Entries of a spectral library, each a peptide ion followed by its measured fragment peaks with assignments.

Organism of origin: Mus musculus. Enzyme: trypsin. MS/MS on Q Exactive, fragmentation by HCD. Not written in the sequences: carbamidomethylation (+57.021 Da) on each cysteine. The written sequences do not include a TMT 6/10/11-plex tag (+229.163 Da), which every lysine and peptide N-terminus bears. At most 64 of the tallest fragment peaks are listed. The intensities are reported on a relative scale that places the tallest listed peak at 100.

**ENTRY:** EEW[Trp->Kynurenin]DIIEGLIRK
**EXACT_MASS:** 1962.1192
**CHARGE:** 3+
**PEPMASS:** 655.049
m/e	norm. int.	Annotation
1205.589	6	b8
1149.570	3
1058.694	3
1019.526	7	b6
1016.660	3
1014.656	3
944.612	3	y6
927.585	7	y6-NH3
906.440	23	b5
904.007	34
903.504	19
903.003	8
894.488	7
867.486	3
815.566	9	y5
804.440	4
803.950	8
803.443	4
802.962	4	y11^2
798.539	9	y5-NH3
793.358	66	b4
738.440	3	y10^2
730.432	4	y10-NH3^2 13C
729.929	4	y10-NH3^2
678.332	6	b3
661.449	3
659.438	3
658.440	3
649.378	4	precursor-NH3^3
628.434	12	y3-NH3
585.893	26	y8^2
578.333	3
553.806	10
553.304	8
529.350	3	y7^2
523.343	3
515.351	12	y2-NH3
505.283	14
488.256	14	b2
463.308	4
460.261	8	a2
458.309	9
410.260	3
408.287	40	y5^2
401.235	9
376.276	55	y1
359.213	21	b1
331.218	11	a1
248.181	2
230.171	100	cleaved tag
199.181	3
188.160	7
176.160	4
175.119	10
173.150	3
171.113	2	internal GL
169.061	2
158.118	3
158.093	3
143.118	3	internal GL-CO
136.076	11
120.081	15
102.056	9	imm E
100.097	2
$$$$
Assignment confidence: high, 90%

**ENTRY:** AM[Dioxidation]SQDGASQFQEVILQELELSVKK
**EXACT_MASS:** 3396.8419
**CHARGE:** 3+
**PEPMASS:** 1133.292
m/e	norm. int.	Annotation
1646.031	7
1285.568	19
1284.576	14	b10
1274.843	19	y7
1161.758	16	y6
1137.505	29	b9
1119.492	16	b9-H2O
1116.645	98
1032.722	29	y5
1011.445	13
1009.448	26	b8
991.440	14	b8-H2O
922.415	70	b7
919.636	50	y4
894.419	14	a7
851.380	32	b6
832.603	13	y3
794.355	60	b5
771.340	36
763.334	13
762.831	7
733.536	47	y2
679.328	27	b4
642.791	43
637.926	17	y7^2
561.357	13
558.309	34
551.271	7	b3
517.365	8
505.227	15
504.336	8
496.221	14
491.226	6	internal SQFQ
487.272	7
464.238	36	b2
461.712	38
445.240	26
433.297	19
431.244	20
426.192	28
417.246	31
405.177	33	internal FQE
376.277	60	y1
371.193	15	internal LQE
357.177	14	internal QEV
301.208	17	b1
285.156	14
276.135	40	internal QF
273.213	15	a1
259.107	7
258.109	37	internal QE
242.150	7	internal LQ
241.082	17
240.098	15	internal QE-H2O
231.113	8
230.171	100	cleaved tag
230.113	7	internal QE-CO
229.119	7	internal EV
216.099	17	internal SQ
175.120	27
136.076	8
120.081	63	imm F
110.072	8
101.071	7	imm Q
$$$$
Assignment confidence: high, 90%

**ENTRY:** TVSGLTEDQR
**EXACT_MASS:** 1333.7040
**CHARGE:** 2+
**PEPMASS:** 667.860
m/e	norm. int.	Annotation
1177.584	7
1044.453	7
1032.542	13	b8
963.516	5
915.406	5
687.424	10	b5
647.404	6
630.377	5
612.367	6
607.302	5
601.632	8
601.299	16
600.357	5
595.957	6
595.765	7
595.627	9
595.295	11
589.621	5
586.760	7
574.341	13	b4
532.379	9
522.730	12
517.318	7	b3
515.352	6
513.725	6
499.728	5
467.214	5
460.267	5
458.208	11
444.211	12	y8-H2O^2
435.238	5
430.287	9	b2
429.697	8
402.292	5	a2
379.722	6
376.276	39
370.717	6
359.213	9
358.229	8
334.174	6
331.218	24	b1
325.661	8
324.206	22
303.223	8	a1
303.178	100	y2
290.146	5
287.192	6
286.152	15	y2-NH3
285.167	9	y2-H2O
279.682	5
269.125	5
268.140	5
267.157	5
266.692	19
230.170	81	cleaved tag
188.160	10
176.160	11
175.119	23	y1
173.150	6
158.118	8
158.093	7	y1-NH3
157.109	6	y1-H2O
116.071	7
112.087	6	imm R-NH3
$$$$
Assignment confidence: very high, 99%